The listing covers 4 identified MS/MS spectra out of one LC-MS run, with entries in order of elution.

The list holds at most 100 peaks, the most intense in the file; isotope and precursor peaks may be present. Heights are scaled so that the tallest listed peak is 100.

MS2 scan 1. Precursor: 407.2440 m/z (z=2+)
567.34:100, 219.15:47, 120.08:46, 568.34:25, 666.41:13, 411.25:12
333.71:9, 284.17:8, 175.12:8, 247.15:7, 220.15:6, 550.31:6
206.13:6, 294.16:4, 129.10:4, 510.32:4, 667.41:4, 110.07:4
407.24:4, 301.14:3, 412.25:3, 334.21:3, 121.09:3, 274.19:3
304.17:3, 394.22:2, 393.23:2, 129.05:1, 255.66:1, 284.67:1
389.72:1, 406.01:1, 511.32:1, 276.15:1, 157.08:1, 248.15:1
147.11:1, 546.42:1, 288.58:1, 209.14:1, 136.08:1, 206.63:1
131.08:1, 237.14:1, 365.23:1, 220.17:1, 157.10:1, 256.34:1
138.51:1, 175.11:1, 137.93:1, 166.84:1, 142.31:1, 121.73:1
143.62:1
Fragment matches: imm. H at 110.07, imm. F at 120.08, imm. F 13C at 121.09, int VG-28 at 129.10, int VG at 157.10, y1 at 175.12, int VH-28 at 209.14, a2 at 219.15, a2 13C at 220.15, int VH at 237.14, b2 at 247.15, b2 13C at 248.15, y4^2 at 255.66, y2 at 274.19, y5^2 at 284.17, y5^2 13C at 284.67, int GVH at 294.16, b3 at 304.17, y6^2 at 333.71, y6^2 13C at 334.21, int VGVH at 393.23, y3-17 at 394.22, parent^2 at 407.24, y3 at 411.25, y3 13C at 412.25, y4 at 510.32, y4 13C at 511.32, y5-17 at 550.31, y5 at 567.34, y5 13C at 568.34, y6 at 666.41, y6 13C at 667.41
Likeliest peptide: FVGVHVR
Confidence: 0.99
Alternative assignments: none close

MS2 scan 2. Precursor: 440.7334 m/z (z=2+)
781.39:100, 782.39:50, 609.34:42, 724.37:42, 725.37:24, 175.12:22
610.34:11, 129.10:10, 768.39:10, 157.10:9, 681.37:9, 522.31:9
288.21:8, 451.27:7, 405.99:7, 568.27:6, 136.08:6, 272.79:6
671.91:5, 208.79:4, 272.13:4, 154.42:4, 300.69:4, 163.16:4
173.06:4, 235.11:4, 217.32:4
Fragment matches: a2 at 129.10, imm. Y at 136.08, b2 at 157.10, y1 at 175.12, b3 at 272.13, y2 at 288.21, y3 at 451.27, y4 at 522.31, y5 at 609.34, y5 13C at 610.34, y6 at 724.37, y6 13C at 725.37, y7 at 781.39, y7 13C at 782.39
Likeliest peptide: VGDSAYLR
Confidence: 0.99
Alternative assignments: none close

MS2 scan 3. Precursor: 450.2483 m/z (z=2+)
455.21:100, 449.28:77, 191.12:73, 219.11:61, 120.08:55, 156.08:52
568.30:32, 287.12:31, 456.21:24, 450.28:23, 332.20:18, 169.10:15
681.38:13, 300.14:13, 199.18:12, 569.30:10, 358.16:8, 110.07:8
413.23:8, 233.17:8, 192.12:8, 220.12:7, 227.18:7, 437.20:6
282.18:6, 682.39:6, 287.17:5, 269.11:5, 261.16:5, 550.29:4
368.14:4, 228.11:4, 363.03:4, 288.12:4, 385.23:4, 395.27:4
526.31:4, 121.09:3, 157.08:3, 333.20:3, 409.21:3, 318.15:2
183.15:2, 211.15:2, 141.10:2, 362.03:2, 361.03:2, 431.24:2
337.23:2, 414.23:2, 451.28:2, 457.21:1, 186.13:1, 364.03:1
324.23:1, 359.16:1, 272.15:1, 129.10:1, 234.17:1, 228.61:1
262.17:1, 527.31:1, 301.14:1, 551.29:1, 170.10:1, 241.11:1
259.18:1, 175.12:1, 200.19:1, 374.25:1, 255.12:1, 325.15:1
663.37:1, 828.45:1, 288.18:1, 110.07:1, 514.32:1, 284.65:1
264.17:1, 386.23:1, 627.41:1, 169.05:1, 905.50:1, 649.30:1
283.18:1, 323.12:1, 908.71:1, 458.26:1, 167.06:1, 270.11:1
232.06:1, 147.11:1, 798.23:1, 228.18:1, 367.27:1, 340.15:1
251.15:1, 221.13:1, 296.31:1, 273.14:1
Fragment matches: imm. H at 110.07, imm. F at 120.08, imm. F 13C at 121.09, int PA-28 at 141.10, y1 at 156.08, y1 13C at 157.08, int PA at 169.10, int PA 13C at 170.10, int LP-28 at 183.15, a2 at 191.12, a2 13C at 192.12, int IL-28 at 199.18, int IL-28 13C at 200.19, int LP at 211.15, b2 at 219.11, b2 13C at 220.12, int IL at 227.18, y4^2 at 228.11, int IL 13C at 228.18, y4^2 13C at 228.61, int FI-28 at 233.17, int FI-28 13C at 234.17, int FI at 261.16, int FI 13C at 262.17, y2-18 at 269.11, y2-18 13C at 270.11, int LPA at 282.18, int LPA 13C at 283.18, y5^2 at 284.65, y2 at 287.12, y2 13C at 288.12, int PAM at 300.14, int PAM 13C at 301.14, int ILP at 324.23, b3 at 332.20, b3 13C at 333.20, y3-18 at 340.15, y3 at 358.16, y3 13C at 359.16, int FIL at 374.25, int ILPA at 395.27, int LPAM at 413.23, int LPAM 13C at 414.23, y4-18 at 437.20, y4 at 455.21, y4 13C at 456.21, y4 13C2 at 457.21, y5 at 568.30, y5 13C at 569.30, y6 at 681.38, y6 13C at 682.39, y7 at 828.45
Likeliest peptide: AFILPAMH
Confidence: 0.99
Alternative assignments: none close

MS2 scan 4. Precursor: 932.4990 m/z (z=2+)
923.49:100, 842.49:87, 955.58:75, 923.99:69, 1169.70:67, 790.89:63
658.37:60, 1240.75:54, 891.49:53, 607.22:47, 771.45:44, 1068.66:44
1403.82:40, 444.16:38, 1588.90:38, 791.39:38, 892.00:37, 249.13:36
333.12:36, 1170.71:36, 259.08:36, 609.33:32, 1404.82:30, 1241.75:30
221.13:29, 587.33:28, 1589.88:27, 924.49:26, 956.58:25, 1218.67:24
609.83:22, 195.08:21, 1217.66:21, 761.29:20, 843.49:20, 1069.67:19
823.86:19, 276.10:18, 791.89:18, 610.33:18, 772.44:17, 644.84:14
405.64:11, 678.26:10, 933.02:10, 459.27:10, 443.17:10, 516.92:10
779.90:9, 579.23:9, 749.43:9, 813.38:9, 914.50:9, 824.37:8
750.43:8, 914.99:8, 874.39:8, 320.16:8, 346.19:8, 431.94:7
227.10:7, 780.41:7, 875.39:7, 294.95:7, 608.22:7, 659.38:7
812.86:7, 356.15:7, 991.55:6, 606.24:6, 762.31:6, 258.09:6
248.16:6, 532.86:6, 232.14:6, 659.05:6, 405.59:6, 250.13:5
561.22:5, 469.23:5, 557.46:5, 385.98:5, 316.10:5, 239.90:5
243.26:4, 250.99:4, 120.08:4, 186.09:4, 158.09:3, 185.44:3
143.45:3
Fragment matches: y1-17 at 158.09, int GQ at 186.09, y2 at 232.14, b2-18 at 258.09, b2-17 at 259.08, b2 at 276.10, b3-17 at 316.10, b3 at 333.12, y3 at 346.19, b4-18 at 443.17, b4-17 at 444.16, y4 at 459.27, y5 at 587.33, b5-18 at 606.24, b5-17 at 607.22, b5-17 13C at 608.22, y6 at 658.37, y6 13C at 659.38, b6-17 at 678.26, y7 at 771.45, y8 at 842.49, y8 13C at 843.49, parent-18^2 at 923.49, parent-18^2 13C at 923.99, parent-18^2 13C2 at 924.49, y9 at 955.58, y9 13C at 956.58, y10 at 1068.66, y10 13C at 1069.67, y11 at 1169.70, y11 13C at 1170.71, y12 at 1240.75, y12 13C at 1241.75, y13 at 1403.82, y13 13C at 1404.82, y15 at 1588.90
Likeliest peptide: QM(+15.99)GQYATLLALAQLNGR
Confidence: 0.99
Alternative assignments: none close

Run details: The sample was sourced from Homo sapiens. Fragmentation = HCD.